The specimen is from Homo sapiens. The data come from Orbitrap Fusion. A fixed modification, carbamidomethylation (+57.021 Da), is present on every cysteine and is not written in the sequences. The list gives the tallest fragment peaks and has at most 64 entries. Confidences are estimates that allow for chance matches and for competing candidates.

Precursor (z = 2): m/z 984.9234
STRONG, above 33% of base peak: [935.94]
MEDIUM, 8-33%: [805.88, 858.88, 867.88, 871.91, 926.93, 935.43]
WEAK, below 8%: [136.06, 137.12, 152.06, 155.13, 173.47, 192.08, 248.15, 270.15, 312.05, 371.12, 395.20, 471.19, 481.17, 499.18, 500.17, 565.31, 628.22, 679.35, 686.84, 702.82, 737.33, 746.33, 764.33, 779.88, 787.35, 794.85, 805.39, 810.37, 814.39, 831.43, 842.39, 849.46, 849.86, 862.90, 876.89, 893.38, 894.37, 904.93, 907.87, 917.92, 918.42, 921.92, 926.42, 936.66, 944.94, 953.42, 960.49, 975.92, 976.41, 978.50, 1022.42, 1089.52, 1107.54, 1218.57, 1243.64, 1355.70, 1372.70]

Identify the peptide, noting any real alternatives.
GADS[Phospho]GEEK[Label:13C(6)15N(2)]EEGINR[Label:13C(6)15N(4)]EDK[Label:13C(6)15N(2)] 99%

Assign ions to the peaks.
137.12	y1-H2O
155.13	y1
270.15	y2
395.20	EEK[Label:13C(6)15N(2)] internal
499.18	b6-H3PO4
565.31	y4
628.22	b7-H3PO4
679.35	y5
686.84	y11++
764.33	b8-H3PO4
779.88	y13++
814.39	y14-H3PO4++
831.43	y7-H2O
849.46	y7
858.88	b16-H3PO4++
871.91	y15-H3PO4++
893.38	b9-H3PO4
894.37	b9-H3PO4 isotope
907.87	b16++
935.94	precursor-H3PO4++
960.49	y8-H2O
975.92	precursor-H2O++
976.41	precursor-NH3++
978.50	y8
1022.42	b10-H3PO4
1089.52	y9-H2O
1107.54	y9
1243.64	y10
1372.70	y11